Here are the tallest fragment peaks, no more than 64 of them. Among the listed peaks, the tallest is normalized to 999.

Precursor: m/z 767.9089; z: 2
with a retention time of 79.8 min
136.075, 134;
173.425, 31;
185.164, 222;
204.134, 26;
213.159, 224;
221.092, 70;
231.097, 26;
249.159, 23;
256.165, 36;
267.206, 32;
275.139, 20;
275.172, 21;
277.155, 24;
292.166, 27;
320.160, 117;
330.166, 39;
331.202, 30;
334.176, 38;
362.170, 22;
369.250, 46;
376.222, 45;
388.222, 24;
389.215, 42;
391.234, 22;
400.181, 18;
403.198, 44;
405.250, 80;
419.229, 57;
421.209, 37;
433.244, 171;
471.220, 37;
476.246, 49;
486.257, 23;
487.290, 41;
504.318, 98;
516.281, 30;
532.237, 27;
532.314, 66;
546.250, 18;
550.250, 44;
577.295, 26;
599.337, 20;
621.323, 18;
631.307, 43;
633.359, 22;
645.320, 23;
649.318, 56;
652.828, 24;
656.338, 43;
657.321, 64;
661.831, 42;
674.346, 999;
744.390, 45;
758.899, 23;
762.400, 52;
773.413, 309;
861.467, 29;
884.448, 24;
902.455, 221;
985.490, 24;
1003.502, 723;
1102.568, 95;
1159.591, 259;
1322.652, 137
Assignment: VLYGVTEVPTSNAGK, 0.99
Modifications: none
Molecular formula: C68H111N17O23
Bond coverage: 12 of 14
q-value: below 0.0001
Protein match: 50S ribosomal protein L17 (rplQ, C0CVF8)
Order taken from the database: V1-L2, G14-K15
Peak annotations: 674.346 = y7 | 1003.502 = y10 | 773.413 = y8 | 1159.591 = y12 | 213.159 = b2 | 185.164 = a2 | 902.455 = y9 | 433.244 = b4 | 1322.652 = y13 | 136.075 = imm Y | 320.160 = internal-YGV | 504.318 = a5 | 1102.568 = y11 | 405.250 = a4 | 221.092 = internal-YG | 532.314 = b5 | 657.321 = y7-NH3 | 762.400 = b7 | 476.246 = y5 | 744.390 = b7-H2O | 376.222 = b3 | 656.338 = y7-H2O | 389.215 = y4 | 661.831 = y13++ | 330.166 = internal-VTE | 334.176 = internal-LYG | 421.209 = internal-YGVT | 471.220 = internal-PTSNA | 861.467 = b8 | 231.097 = internal-TE | 577.295 = y6 | 204.134 = y2 | 652.828 = y13-H2O++ | 985.490 = y10-H2O | 884.448 = y9-H2O | 277.155 = internal-LY | 249.159 = internal-LY-CO | 758.899 = parent-H2O++ | 633.359 = b6 | 275.172 = y3 | 400.181 = internal-PTSN

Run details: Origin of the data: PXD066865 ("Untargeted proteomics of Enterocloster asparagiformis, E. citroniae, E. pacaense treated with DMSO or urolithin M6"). Conditions of this sample: material: cell lysate; treatment: vehicle (DMSO); time: 4 h. Digestion of the proteins employed trypsin. Spectra were acquired on Orbitrap Fusion.